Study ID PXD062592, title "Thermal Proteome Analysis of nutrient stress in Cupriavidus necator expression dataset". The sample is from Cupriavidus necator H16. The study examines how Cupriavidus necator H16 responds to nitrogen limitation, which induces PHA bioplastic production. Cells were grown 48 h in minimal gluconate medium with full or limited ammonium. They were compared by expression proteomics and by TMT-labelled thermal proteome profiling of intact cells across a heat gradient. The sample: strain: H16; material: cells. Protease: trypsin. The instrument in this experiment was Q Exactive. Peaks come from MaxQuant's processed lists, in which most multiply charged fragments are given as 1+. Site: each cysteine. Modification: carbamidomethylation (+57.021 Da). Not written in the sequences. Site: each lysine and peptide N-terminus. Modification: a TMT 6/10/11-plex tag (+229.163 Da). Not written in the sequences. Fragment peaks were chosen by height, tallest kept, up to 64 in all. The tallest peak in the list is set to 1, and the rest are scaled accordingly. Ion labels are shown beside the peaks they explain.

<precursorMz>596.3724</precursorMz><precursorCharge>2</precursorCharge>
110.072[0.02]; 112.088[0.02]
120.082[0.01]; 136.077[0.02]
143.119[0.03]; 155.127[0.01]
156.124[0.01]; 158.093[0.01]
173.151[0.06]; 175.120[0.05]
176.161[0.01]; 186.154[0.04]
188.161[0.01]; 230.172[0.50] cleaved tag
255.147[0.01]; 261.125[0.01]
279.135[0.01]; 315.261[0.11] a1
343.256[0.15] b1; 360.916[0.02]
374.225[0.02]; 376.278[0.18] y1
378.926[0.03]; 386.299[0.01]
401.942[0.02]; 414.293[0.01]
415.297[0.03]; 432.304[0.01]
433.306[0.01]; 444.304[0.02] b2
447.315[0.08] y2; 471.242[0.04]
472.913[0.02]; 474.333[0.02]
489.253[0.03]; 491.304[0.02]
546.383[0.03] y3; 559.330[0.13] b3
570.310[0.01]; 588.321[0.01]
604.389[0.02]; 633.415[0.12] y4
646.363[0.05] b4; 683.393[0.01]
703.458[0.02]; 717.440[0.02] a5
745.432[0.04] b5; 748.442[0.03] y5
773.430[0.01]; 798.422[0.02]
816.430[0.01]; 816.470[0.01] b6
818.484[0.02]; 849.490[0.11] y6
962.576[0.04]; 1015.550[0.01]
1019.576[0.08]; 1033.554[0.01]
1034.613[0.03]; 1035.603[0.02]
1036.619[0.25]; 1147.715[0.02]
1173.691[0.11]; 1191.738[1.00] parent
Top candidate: ITDSVAK (near certain, 99%)
Modified residues: only the fixed ones
Error: +2.2 ppm
Intensity explained: 66%
Species: Cupriavidus necator
Order taken from the database: none